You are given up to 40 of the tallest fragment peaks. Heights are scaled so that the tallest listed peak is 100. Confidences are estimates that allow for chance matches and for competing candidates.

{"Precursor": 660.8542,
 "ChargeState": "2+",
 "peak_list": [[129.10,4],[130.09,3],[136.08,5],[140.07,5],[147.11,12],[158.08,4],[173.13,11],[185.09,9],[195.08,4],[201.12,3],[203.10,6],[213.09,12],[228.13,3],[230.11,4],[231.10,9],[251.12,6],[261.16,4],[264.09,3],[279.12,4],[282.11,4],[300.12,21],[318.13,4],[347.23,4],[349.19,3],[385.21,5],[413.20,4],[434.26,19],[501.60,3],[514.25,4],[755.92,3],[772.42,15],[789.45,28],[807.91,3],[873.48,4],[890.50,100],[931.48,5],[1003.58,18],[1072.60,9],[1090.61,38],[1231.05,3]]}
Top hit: ETSLTQNLSSLK
Match probability: 0.99
Alternative assignments: nothing close
Modified residues: none; Precursor mass error: +0.4 ppm; Share of listed intensity explained: 82%; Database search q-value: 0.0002; Precursor neutral mass: 1319.694 Da
Peak labels: y8 = 890.50, y10 = 1090.61, y7 = 789.45, b3-H2O = 300.12, y4 = 434.26, y9 = 1003.58, y7-NH3 = 772.42, b2-H2O = 213.09, y1 = 147.11, int. SL-CO = 173.13, b2 = 231.10, y10-H2O = 1072.60, a2 = 203.10, y3 = 347.23, b4-H2O = 413.20, y1-H2O = 129.10, b5-H2O = 514.25, int. TQ = 230.11, b3 = 318.13, y8-NH3 = 873.48, int. SL = 201.12, int. NL = 228.13, y1-NH3 = 130.09

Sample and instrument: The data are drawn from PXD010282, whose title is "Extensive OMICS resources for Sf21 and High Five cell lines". Species listed for the study: Spodoptera frugiperda and Trichoplusia ni. The proteins underwent trypsin digestion. Peaks come from MaxQuant's processed lists, in which most multiply charged fragments are given as 1+.